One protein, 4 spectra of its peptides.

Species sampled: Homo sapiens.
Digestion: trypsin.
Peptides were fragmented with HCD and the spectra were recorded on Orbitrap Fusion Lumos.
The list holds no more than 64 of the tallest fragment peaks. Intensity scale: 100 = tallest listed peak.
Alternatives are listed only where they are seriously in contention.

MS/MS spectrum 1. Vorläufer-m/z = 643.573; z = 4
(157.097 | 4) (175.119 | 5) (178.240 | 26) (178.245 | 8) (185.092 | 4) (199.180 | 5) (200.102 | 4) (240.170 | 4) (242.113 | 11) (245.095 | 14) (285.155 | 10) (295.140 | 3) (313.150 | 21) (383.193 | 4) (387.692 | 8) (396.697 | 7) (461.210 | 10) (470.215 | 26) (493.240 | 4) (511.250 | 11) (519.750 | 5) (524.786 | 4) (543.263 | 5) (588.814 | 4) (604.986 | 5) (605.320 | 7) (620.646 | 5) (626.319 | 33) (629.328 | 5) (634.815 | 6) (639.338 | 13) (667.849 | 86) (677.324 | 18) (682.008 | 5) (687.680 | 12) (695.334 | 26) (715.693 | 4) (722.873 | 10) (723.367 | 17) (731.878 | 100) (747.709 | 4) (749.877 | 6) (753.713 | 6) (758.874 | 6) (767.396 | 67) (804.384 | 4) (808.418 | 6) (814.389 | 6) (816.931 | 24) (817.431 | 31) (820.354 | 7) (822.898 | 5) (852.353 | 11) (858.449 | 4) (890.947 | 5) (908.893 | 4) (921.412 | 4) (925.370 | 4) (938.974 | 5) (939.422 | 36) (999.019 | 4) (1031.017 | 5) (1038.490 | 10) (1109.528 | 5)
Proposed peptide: SPGAPTPSPM[Oxidation]VAQGTQTPHRPSTPR (secure)
Ions assigned:
| m/z | ion |
|---|---|
| 157.097 | a2 |
| 175.119 | y1 |
| 185.092 | b2 |
| 200.102 | internal AQ |
| 242.113 | b3 |
| 245.095 | internal PM[Oxidation] |
| 285.155 | a4 |
| 295.140 | b4-18 |
| 313.150 | b4 |
| 383.193 | internal PTPS |
| 493.240 | b6-18 |
| 511.250 | b6 |
| 524.786 | y9^2+ |
| 543.263 | internal PM[Oxidation]VAQ |
| 588.814 | y10^2+ |
| 626.319 | y17^3+ |
| 639.338 | y11^2+ |
| 667.849 | y12^2+ |
| 677.324 | b8-18 |
| 687.680 | y19^3+ |
| 695.334 | b8 |
| 722.873 | y13-18^2+ |
| 723.367 | y13-17^2+ |
| 731.878 | y13^2+ |
| 753.713 | y21^3+ |
| 767.396 | y14^2+ |
| 808.418 | y15-17^2+ |
| 816.931 | y15^2+ |
| 817.431 | y15^2+ iso1 |
| 921.412 | b10-18 |
| 938.974 | y17^2+ |
| 939.422 | b10 |
| 999.019 | y19-64^2+ |
| 1031.017 | y19^2+ |
| 1038.490 | b11 |
| 1109.528 | b12 |

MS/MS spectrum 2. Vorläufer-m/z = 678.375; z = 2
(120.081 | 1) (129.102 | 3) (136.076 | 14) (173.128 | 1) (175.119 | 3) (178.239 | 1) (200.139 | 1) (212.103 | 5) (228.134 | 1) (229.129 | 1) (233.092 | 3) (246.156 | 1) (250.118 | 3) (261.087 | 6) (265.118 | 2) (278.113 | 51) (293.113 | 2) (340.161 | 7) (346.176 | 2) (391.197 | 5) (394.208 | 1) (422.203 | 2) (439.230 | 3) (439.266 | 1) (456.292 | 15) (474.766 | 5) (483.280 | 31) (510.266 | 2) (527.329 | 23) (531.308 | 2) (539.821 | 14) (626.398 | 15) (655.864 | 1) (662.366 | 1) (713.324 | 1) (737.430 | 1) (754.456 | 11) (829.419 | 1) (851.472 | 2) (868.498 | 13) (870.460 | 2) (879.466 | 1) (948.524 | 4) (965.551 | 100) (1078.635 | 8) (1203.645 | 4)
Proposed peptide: YNLPNQVAPLAR (secure)
Ions assigned:
| m/z | ion |
|---|---|
| 136.076 | immonium Y |
| 175.119 | y1 |
| 200.139 | internal NL-28 |
| 212.103 | internal PN |
| 228.134 | internal NL |
| 229.129 | y2-17 |
| 246.156 | y2 |
| 250.118 | a2 |
| 261.087 | b2-17 |
| 278.113 | b2 |
| 340.161 | internal PNQ |
| 391.197 | b3 |
| 439.230 | internal NLPN |
| 439.266 | y4-17 |
| 456.292 | y4 |
| 474.766 | y9-17^2+ |
| 483.280 | y9^2+ |
| 510.266 | internal PNQVA |
| 527.329 | y5 |
| 531.308 | y10-17^2+ |
| 539.821 | y10^2+ |
| 626.398 | y6 |
| 713.324 | b6-17 |
| 737.430 | y7-17 |
| 754.456 | y7 |
| 829.419 | b7 |
| 851.472 | y8-17 |
| 868.498 | y8 |
| 948.524 | y9-17 |
| 965.551 | y9 |
| 1078.635 | y10 |

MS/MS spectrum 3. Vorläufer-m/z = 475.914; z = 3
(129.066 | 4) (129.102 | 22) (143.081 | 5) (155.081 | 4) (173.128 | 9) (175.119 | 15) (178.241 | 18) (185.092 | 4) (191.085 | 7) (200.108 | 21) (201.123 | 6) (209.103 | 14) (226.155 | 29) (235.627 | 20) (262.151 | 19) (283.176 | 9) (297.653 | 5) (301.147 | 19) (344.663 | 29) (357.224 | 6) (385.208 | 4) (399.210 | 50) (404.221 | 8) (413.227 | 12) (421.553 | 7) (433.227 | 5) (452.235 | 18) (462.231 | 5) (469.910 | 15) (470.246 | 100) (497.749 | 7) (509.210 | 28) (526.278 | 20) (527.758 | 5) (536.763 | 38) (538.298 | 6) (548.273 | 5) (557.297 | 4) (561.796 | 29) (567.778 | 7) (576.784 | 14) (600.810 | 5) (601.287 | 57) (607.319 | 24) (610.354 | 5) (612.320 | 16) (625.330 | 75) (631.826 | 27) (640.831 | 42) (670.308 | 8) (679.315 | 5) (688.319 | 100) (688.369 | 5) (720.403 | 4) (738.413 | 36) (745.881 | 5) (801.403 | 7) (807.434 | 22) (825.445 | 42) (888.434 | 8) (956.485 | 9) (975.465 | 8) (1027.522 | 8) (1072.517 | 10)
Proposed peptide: AGPKPSSLSMAHSR (secure)
Ions assigned:
| m/z | ion |
|---|---|
| 129.066 | b2 |
| 155.081 | internal GP |
| 173.128 | internal SL-28 |
| 175.119 | y1 |
| 185.092 | internal PS |
| 200.108 | y3^2+ |
| 201.123 | internal SL |
| 209.103 | internal AH |
| 226.155 | internal PK |
| 235.627 | y4^2+ |
| 262.151 | y2 |
| 283.176 | internal GPK |
| 301.147 | y5^2+ |
| 344.663 | y6^2+ |
| 385.208 | internal PSSL |
| 399.210 | y3 |
| 404.221 | b9-18^2+ |
| 413.227 | b9^2+ |
| 433.227 | y12^3+ |
| 452.235 | y4-18 |
| 469.910 | precursor-18^3+ |
| 470.246 | y4 |
| 527.758 | y10-18^2+ |
| 536.763 | y10^2+ |
| 538.298 | b6 |
| 600.810 | y11^2+ |
| 601.287 | y5 |
| 607.319 | b7-18 |
| 610.354 | internal PKPSSL |
| 625.330 | b7 |
| 670.308 | y6-18 |
| 688.319 | y6 |
| 720.403 | b8-18 |
| 738.413 | b8 |
| 801.403 | y7 |
| 807.434 | b9-18 |
| 825.445 | b9 |
| 888.434 | y8 |
| 956.485 | b10 |
| 975.465 | y9 |
| 1027.522 | b11 |
| 1072.517 | y10 |

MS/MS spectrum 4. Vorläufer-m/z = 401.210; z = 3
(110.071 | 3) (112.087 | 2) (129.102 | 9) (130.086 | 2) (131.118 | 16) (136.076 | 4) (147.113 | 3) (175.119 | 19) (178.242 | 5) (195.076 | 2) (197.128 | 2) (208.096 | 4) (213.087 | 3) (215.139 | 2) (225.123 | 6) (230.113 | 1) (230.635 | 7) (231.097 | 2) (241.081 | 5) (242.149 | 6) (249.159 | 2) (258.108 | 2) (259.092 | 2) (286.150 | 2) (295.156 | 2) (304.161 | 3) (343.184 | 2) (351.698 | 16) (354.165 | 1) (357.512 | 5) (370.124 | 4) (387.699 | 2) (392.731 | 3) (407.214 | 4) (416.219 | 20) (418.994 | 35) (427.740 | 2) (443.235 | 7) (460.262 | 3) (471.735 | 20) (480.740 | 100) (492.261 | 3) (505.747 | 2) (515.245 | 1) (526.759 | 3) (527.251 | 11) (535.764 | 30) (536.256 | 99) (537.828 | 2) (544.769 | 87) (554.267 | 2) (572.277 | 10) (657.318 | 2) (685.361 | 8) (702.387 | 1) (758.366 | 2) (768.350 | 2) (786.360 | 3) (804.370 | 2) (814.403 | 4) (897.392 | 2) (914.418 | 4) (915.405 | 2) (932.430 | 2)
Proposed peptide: LQEELERER (secure)
Ions assigned:
| m/z | ion |
|---|---|
| 112.087 | immonium R-17 |
| 175.119 | y1 |
| 225.123 | b2-17 |
| 230.113 | internal QE-28 |
| 230.635 | y3^2+ |
| 231.097 | internal EE-28 |
| 241.081 | internal EE-18 |
| 242.149 | b2 |
| 258.108 | internal QE |
| 259.092 | internal EE |
| 286.150 | y2-18 |
| 295.156 | y4^2+ |
| 304.161 | y2 |
| 343.184 | y5-17^2+ |
| 351.698 | y5^2+ |
| 354.165 | b3-17 |
| 407.214 | y6-18^2+ |
| 416.219 | y6^2+ |
| 443.235 | y3-17 |
| 460.262 | y3 |
| 471.735 | y7-18^2+ |
| 480.740 | y7^2+ |
| 505.747 | b8-17^2+ |
| 535.764 | y8-18^2+ |
| 536.256 | y8-17^2+ |
| 544.769 | y8^2+ |
| 572.277 | y4-17 |
| 685.361 | y5-17 |
| 702.387 | y5 |
| 814.403 | y6-17 |

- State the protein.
  Protein bassoon (BSN, Q9UPA5).